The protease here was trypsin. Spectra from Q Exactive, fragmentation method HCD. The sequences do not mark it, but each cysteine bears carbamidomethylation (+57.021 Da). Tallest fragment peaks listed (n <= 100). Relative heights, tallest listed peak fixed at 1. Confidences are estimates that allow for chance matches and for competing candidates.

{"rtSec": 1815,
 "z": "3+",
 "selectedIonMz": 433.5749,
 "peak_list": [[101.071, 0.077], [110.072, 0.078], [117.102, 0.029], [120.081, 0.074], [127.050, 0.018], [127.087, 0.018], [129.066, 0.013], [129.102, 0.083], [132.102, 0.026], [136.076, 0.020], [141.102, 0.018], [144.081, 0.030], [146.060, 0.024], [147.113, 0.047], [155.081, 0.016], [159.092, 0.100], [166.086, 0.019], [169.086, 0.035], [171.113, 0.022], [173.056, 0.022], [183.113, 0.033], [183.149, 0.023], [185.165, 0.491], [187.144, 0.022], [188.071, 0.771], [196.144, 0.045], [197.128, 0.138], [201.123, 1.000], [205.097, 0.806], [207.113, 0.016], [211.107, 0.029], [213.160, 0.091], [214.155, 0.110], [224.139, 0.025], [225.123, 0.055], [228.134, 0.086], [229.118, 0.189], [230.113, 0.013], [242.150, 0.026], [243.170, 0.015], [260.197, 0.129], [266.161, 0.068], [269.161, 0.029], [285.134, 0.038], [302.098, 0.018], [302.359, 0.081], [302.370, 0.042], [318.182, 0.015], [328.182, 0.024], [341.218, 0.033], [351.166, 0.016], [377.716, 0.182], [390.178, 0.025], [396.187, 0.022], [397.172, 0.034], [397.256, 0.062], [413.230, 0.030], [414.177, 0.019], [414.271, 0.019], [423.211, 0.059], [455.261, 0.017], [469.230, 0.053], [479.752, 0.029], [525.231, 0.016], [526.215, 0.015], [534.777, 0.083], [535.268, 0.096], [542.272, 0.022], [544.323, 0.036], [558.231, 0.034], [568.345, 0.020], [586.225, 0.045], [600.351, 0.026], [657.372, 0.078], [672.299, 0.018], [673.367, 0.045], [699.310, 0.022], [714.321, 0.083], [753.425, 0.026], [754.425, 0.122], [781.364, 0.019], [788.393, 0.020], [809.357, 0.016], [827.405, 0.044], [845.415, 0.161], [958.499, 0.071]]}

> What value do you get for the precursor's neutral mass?
Subtract 1.00728 from the m/z and multiply the result by 3: 1297.703 Da.

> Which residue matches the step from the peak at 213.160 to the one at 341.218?
Gap of 128.058 observed, consistent with residue mass 128.059 for glutamine (Q).

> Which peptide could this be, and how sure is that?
{"LVQLGDEFHKL": "very strong, 99%"}

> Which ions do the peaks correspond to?
Imm-Q (101.071); Imm-H (110.072); Imm-F (120.081); y1 (132.102); a2 (185.165); b2 (213.160); y2-NH3 (243.170); y2 (260.197); internal GDE (302.098); y5-H2O^2 (328.182); b3 (341.218); y3 (397.256); internal FHK (413.230); internal EFH (414.177); y7^2 (423.211); y8^2 (479.752); y9-H2O^2 (534.777); y9-NH3^2 (535.268); internal EFHK (542.272); y4 (544.323); y5 (673.367); y6 (788.393); y7-H2O (827.405); y7 (845.415); y8 (958.499)

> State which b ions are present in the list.
b2 and b3.

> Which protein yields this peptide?
Type 4 apparatus protein DotZ (dotZ, Q5ZV91), residues 111 to 121.

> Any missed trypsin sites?
1, located after K10.

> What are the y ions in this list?
y1, y2, y3, y4, y5, y6, y7 and y8.